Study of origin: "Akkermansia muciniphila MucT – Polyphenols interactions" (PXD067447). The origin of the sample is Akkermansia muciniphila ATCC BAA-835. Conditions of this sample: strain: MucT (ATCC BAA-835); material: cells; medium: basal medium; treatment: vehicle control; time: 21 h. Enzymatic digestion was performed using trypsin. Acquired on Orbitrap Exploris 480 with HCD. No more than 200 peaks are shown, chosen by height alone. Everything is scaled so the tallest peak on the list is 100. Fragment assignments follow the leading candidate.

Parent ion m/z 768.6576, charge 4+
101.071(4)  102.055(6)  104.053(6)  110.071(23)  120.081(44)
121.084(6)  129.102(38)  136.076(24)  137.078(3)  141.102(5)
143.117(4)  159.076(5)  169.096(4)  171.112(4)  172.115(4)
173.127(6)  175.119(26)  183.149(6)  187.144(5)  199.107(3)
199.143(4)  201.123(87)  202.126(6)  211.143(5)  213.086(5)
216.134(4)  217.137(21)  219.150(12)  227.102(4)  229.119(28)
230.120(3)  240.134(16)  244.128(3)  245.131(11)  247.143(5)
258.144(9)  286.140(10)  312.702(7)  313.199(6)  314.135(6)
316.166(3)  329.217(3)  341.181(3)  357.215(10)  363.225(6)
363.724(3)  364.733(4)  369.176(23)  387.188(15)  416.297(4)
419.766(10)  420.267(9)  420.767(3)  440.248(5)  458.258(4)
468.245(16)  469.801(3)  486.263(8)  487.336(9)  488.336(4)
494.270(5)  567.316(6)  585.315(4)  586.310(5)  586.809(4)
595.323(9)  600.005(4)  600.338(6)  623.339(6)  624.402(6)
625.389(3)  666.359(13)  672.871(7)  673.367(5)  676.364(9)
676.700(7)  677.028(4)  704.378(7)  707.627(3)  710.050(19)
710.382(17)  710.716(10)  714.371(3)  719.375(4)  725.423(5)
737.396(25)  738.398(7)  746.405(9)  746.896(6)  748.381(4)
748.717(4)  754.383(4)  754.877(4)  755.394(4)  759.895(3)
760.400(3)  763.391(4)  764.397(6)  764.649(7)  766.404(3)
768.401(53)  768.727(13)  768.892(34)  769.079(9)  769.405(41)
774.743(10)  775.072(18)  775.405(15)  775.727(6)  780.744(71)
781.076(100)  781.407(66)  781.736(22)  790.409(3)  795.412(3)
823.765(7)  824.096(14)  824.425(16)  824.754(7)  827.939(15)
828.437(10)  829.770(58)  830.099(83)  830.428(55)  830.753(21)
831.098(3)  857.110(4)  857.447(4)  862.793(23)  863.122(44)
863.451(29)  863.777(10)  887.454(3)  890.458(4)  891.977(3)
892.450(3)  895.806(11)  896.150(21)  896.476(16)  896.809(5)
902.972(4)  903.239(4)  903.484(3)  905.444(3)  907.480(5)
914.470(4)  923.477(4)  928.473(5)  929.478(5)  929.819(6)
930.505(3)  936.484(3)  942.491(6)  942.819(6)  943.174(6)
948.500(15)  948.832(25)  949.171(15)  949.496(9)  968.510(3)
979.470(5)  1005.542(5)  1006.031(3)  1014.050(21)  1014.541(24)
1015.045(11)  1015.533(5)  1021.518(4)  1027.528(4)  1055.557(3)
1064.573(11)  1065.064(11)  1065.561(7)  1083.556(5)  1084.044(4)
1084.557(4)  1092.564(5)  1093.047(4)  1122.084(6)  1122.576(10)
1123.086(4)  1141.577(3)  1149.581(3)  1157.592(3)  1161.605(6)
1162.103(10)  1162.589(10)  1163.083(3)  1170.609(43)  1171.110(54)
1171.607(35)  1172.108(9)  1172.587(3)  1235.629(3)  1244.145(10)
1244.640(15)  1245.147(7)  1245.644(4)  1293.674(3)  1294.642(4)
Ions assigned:
781.076	y20+++ isotope
201.123	a2+
830.099	y21+++ isotope
780.744	y20+++
781.407	y20+++ 2nd isotope
829.770	y21+++
830.428	y21+++ 2nd isotope
1171.110	y20++ isotope
120.081	immonium F
863.122	y22+++ isotope
1170.609	y20++
1171.607	y20++ 2nd isotope
863.451	y22+++ 2nd isotope
229.119	b2+
175.119	y1+
948.832	y25+++ isotope
737.396	y13-H2O++
136.076	immonium Y
369.176	b4-H2O+
862.793	y22+++
781.736	y20+++ 3rd isotope
1014.050	y17++
710.050	y18+++
710.382	y18+++ isotope
468.245	b5-H2O+
949.171	y25+++ 2nd isotope
827.939	y14++
387.188	b4+
1244.640	y21++ isotope
948.500	y25+++
219.150	int. VF-CO
1064.573	y18++
245.131	int. FP
895.806	y23+++
828.437	y14++ isotope
286.140	b3+
1122.576	y19++ isotope
1244.145	y21++
710.716	y18+++ 2nd isotope
1162.103	y20-H2O++ isotope
357.215	int. GTVV
1172.108	y20++ 3rd isotope
676.364	y17+++
258.144	a3+
746.405	y13++
486.263	b5+
676.700	y17+++ isotope
672.871	y12++
1245.147	y21++ 2nd isotope
764.649	parent-NH3++++ isotope
121.084	immonium F isotope
764.397	parent-NH3++++
1161.605	y20-H2O++
102.055	immonium E
623.339	y11++
567.316	b6-H2O+
314.135	int. PDT
202.126	a2+ isotope
1122.084	y19++
673.367	y12++ isotope
213.086	int. PD
159.076	int. GT
247.143	int. VF
1005.542	y17-NH3++
458.258	a5+
199.143	int. VV
364.733	y6++
1123.086	y19++ 2nd isotope
677.028	y17+++ 2nd isotope
1245.644	y21++ 3rd isotope
171.112	int. IG
143.117	int. IG-CO
914.470	b25+++
1293.674	y22++
137.078	immonium Y isotope
230.120	b2+ isotope
199.107	int. TP
891.977	y15++
1235.629	y21-NH3++
1172.587	b21++
Candidate: DIGTVVFPDTPFKYFVTASEEVRAARR
Posterior probability: 99%
Molecular formula: C140H215N37O41
Precursor mass error: +4.4 ppm
Bonds covered: 17 of 26
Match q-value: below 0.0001
Organism: Akkermansia muciniphila
Stretches of unproven order: D1-I2, P11-F12, T17-E21, V22-A25